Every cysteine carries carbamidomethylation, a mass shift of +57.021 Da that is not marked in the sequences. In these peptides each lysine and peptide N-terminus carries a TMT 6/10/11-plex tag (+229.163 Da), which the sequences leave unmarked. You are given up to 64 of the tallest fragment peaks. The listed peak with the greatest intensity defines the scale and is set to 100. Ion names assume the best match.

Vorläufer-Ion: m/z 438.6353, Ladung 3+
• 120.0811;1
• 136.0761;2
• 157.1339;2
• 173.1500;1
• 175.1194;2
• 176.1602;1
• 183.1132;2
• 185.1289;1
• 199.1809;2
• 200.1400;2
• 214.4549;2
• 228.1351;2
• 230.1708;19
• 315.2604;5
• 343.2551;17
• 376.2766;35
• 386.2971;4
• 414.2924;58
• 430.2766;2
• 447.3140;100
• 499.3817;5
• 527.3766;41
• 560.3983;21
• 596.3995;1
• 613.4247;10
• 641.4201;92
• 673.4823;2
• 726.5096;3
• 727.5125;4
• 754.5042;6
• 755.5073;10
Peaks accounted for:
376.2766 → y1+
447.3140 → y2+
560.3983 → y3+
673.4823 → y4+
343.2551 → b1+
414.2924 → b2+
527.3766 → b3+
641.4201 → b4+
754.5042 → b5+
315.2604 → a1+
386.2971 → a2+
499.3817 → a3+
613.4247 → a4+
726.5096 → a5+
157.1339 → int(AI-CO)
185.1289 → int(AI)
200.1400 → int(IN-CO)
228.1351 → int(IN)
230.1708 → tag ion
Assignment: LAINLLAK (prob. 0.99)
Molecular formula: C56[13C]8H114N12[15N]2O14; Calculated mass: 1312.8848 Da; Precursor error: -0.6 ppm; Bonds covered: 7 of 7; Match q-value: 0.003; Source protein: Epidermal growth factor receptor kinase substrate 8-like protein 2 (EPS8L2, Q9H6S3); Precursor neutral mass: 1312.884 Da; Stretches of unproven order: none

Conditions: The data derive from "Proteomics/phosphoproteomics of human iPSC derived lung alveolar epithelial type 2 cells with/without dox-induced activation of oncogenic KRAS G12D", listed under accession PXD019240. Sampled organism(s): Homo sapiens. Conditions of this sample: strain: iPSC line with NKX2-1 GFP and SFTPC tdTomato reporters; material: iPSC-derived alveolar epithelial type 2 cells; genotype: doxycycline-inducible KRAS G12D in AAVS1; extract: whole proteome; tmt mix: doxycycline vs vehicle. Digest: trypsin. Spectra were acquired on Q Exactive HF-X. Fragment m/z values are singly charged equivalents where a charge could be assigned, and as recorded otherwise.